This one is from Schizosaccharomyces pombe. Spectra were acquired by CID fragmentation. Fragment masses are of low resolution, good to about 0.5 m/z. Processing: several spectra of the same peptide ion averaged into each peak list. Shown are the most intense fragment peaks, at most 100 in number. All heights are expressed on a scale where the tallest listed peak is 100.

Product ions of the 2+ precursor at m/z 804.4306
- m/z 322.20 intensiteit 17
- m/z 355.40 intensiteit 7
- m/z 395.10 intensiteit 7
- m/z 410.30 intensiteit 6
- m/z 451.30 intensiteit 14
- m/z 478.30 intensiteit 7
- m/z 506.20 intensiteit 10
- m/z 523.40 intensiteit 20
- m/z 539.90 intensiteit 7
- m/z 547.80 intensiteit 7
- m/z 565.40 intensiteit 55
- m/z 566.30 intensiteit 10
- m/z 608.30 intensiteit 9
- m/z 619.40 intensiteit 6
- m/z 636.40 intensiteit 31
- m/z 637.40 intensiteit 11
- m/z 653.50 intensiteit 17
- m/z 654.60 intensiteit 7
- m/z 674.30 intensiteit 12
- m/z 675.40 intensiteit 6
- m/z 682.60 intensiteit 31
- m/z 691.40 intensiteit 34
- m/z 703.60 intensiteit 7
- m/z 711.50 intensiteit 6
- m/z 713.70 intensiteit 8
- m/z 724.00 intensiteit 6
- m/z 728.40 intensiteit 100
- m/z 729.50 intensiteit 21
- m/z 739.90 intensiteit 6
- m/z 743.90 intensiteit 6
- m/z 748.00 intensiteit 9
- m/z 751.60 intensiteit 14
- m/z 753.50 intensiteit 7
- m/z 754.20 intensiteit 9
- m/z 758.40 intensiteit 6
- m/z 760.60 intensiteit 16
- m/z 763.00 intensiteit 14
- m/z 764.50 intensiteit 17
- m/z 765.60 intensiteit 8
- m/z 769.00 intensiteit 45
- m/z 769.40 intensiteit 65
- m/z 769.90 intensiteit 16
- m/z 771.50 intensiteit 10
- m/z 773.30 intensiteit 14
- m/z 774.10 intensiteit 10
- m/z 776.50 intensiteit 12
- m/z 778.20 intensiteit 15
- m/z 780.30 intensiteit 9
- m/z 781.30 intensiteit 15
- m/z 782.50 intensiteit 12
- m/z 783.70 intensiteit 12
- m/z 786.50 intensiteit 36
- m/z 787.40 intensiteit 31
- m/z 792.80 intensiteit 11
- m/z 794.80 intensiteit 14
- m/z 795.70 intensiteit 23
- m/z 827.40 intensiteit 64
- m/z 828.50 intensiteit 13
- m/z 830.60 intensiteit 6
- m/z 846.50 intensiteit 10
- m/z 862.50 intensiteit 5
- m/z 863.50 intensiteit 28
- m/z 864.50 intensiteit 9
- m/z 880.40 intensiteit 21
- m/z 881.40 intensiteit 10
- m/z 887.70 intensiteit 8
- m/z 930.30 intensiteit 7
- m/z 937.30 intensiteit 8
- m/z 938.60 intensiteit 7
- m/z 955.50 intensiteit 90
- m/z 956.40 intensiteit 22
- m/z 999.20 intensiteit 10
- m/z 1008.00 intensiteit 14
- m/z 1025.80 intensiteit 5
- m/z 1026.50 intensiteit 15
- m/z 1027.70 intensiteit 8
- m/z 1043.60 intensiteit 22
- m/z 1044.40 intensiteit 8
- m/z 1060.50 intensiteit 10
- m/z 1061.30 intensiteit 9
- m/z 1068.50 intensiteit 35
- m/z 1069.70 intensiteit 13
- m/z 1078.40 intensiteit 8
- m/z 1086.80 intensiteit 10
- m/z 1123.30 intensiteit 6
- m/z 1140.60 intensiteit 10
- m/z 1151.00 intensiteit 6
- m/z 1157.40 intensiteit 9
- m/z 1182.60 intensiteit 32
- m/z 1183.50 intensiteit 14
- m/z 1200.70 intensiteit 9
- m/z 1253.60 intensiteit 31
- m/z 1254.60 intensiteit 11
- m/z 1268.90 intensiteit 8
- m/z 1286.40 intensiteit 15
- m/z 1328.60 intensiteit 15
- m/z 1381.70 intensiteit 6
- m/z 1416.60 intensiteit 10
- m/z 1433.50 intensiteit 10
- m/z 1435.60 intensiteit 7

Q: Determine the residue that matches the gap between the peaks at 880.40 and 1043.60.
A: Taking the difference yields 163.20, in agreement with tyrosine (Y), residue mass 163.06.

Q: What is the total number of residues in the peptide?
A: 13 amino acid residues.

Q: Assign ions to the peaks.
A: 322.20 y2 +FR; 451.30 y3 +E; 565.40 y4 +N; 728.40 y5 +Y; 827.40 y6 +V; 955.50 y7 +Q; 478.30 y7++; 1068.50 y8 +L; 1182.60 y9 +N; 1253.60 y10 +A; 1381.70 y11 +Q; 691.40 y11++; 748.00 y12++ +L; 355.40 b3 +LLQ; 653.50 b6 +ANL; 880.40 b8 +QV; 1043.60 b9 +Y; 636.40 b6-NH3; 764.50 b7-NH3; 862.50 b8-H2O; 863.50 b8-NH3; 1026.50 b9-NH3; 1140.60 b10-NH3; 753.50 a7; 795.70 parent-H2O++; 566.30 y4 13C; 637.40 b6-NH3 13C; 654.60 b6 13C; 729.50 y5 13C; 765.60 b7-NH3 13C; 828.50 y6 13C; 864.50 b8-NH3 13C; 881.40 b8 13C; 956.40 y7 13C; 1027.70 b9-NH3 13C; 1044.40 b9 13C; 1069.70 y8 13C; 1183.50 y9 13C; 1254.60 y10 13C

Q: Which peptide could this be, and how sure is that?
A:
1) LLQANLQVYNEFR (0.99)

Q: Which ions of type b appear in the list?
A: b3, b6, b8 and b9.

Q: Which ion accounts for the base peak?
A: The m/z 728.40 peak is y5, meaning the last 5 residues (YNEFR), charge 1+.